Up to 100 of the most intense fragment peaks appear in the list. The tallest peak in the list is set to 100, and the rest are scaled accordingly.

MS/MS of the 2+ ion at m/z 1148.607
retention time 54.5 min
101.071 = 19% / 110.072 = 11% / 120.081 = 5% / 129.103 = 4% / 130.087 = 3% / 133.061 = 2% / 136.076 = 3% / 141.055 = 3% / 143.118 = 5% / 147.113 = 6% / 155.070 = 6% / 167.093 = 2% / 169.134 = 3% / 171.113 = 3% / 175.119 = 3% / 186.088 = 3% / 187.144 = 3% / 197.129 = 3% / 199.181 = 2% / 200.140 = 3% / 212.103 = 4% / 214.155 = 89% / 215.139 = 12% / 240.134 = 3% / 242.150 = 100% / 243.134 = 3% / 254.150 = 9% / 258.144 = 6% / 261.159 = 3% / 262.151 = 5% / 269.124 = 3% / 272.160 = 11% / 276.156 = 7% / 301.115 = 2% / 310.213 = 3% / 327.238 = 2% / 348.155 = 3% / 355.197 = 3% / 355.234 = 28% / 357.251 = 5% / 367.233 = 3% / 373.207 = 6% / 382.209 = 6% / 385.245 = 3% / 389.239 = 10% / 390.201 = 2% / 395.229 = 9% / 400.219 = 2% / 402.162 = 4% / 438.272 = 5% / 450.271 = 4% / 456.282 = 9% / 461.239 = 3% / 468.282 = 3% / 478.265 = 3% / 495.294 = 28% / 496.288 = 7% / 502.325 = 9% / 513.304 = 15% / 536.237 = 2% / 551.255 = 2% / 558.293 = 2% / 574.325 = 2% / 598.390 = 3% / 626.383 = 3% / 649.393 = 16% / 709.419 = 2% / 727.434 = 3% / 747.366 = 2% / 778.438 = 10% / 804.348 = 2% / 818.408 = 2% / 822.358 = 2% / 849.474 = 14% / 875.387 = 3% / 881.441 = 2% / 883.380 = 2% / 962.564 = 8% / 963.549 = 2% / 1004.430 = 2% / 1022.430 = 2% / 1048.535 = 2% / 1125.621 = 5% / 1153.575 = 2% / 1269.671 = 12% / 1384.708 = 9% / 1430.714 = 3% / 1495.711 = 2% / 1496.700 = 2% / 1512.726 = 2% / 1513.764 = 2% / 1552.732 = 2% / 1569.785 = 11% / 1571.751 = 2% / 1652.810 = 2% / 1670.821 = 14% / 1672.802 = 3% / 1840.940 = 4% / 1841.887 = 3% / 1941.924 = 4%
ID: (cam)-ALITGITGQDGSYLAEFLLEK
Posterior probability: 70%
Identified fragments: {"a1": 101.071, "immonium F": 120.081, "y1-H2O": 129.103, "y1-NH3": 130.087, "immonium Y": 136.076, "GI-CO internal": 143.118, "y1": 147.113, "GI internal": 171.113, "GQ internal": 186.088, "IT-CO internal": 187.144, "IT-H2O internal": 197.129, "a2": 214.155, "IT internal": 215.139, "b2": 242.150, "LE internal": 243.134, "ITG-H2O internal": 254.150, "y2-H2O": 258.144, "FL internal": 261.159, "ITG internal": 272.160, "y2": 276.156, "GQD internal": 301.115, "a3": 327.238, "AEF internal": 348.155, "b3": 355.234, "TGIT internal": 373.207, "LITG internal": 385.245, "y3": 389.239, "EFL internal": 390.201, "ITGQ internal": 400.219, "TGQD internal": 402.162, "b4-H2O": 438.272, "b4": 456.282, "LAEF internal": 461.239, "b5-H2O": 495.294, "y4": 502.325, "b5": 513.304, "a6": 598.390, "b6": 626.383, "y5": 649.393, "b7-H2O": 709.419, "b7": 727.434, "y6": 778.438, "y7": 849.474, "y8": 962.564, "y9": 1125.621, "b12-H2O": 1153.575, "y11": 1269.671, "y12": 1384.708, "b14-NH3": 1430.714, "y14": 1569.785, "y15-H2O": 1652.810, "y15": 1670.821, "y17": 1840.940}

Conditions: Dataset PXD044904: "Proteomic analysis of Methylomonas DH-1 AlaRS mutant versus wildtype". Source species: Methylomonas sp. The sample: strain: DH-1; material: cells; medium: nitrate mineral salts medium with 20% methane. Proteins were subjected to digestion with trypsin. The peptide ions were fragmented by HCD; the mass spectrometer was Q Exactive Plus.